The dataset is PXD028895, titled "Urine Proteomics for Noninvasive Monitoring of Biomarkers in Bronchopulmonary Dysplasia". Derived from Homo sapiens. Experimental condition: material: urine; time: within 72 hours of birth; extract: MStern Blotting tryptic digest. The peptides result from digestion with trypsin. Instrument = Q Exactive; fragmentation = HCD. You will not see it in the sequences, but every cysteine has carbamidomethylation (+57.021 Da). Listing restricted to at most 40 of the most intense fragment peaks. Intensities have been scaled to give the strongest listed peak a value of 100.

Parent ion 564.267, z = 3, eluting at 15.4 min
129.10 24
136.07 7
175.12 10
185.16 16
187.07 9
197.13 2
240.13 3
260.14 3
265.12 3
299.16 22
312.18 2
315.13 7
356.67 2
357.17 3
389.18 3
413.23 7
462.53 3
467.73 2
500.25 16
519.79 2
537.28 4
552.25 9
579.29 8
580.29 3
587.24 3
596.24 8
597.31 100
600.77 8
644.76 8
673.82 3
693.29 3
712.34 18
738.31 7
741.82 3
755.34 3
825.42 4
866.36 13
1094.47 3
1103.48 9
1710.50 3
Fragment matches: y1 +R 175.12; y2 +H 312.18; y3 +T 413.23; y4 +S 500.25; y5 +P 597.31; y5++ 299.16; y6 +D 712.34; y6++ 356.67; y7 +I 825.42; b2 +MK 260.14; b3 +E 389.18; b4 +Y 552.25; b6 +GE 738.31; b7 +Q 866.36; b9 +ID 1094.47; y5-H2O 579.29; y5-NH3 580.29; GE internal 187.07; GEQ internal 315.13; QID internal 357.17; imm. Y 136.07
Proposed peptide: MKEYGEQIDPSTHR
Estimated confidence: very high, 98%
Modified residues: none
Formula: C71H111N21O25S
Monoisotopic mass: 1689.7781 Da
Matched intensity: 70%
Cleavages seen: 11 of 13
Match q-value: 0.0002
From protein: Protein canopy homolog 2 (CNPY2, Q9Y2B0)
Protein positions: 89-102
Species: Homo sapiens
Order not fixed by the main ion series: M1-K2, G5-E6